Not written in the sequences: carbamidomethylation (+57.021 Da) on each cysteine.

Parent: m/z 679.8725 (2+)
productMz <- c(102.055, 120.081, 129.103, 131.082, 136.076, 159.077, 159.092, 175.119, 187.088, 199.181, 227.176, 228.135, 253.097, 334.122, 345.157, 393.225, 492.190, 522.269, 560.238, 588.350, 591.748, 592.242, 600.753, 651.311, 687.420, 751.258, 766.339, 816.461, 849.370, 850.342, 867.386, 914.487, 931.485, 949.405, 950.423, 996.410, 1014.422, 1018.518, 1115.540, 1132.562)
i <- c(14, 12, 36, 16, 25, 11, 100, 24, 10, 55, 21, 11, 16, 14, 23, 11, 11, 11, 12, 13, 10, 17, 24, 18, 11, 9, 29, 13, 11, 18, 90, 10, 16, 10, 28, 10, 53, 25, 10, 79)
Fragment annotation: y1 at 175.119; y5 at 588.350; y6 at 687.420; y7 at 816.461; y8 at 931.485; y9 at 1018.518; y10 at 1132.562; b2 at 227.176; y10-NH3 at 1115.540; a2 at 199.181; imm(E) at 102.055
Hits:
1. IINSDEVQSVVR [near certain]
Mods: none
Chemical formula: C57H99N17O21
Precursor error: +7.6 ppm
Share of listed intensity explained: 30%
Cleavages seen: 7 of 11

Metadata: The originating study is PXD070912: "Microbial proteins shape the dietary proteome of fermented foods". The sample: material: tempeh; extract: SDS lysate, S-Trap tryptic peptides. Proteins were cut into peptides with trypsin. Spectra were acquired by HCD fragmentation; the instrument was Orbitrap Exploris 480.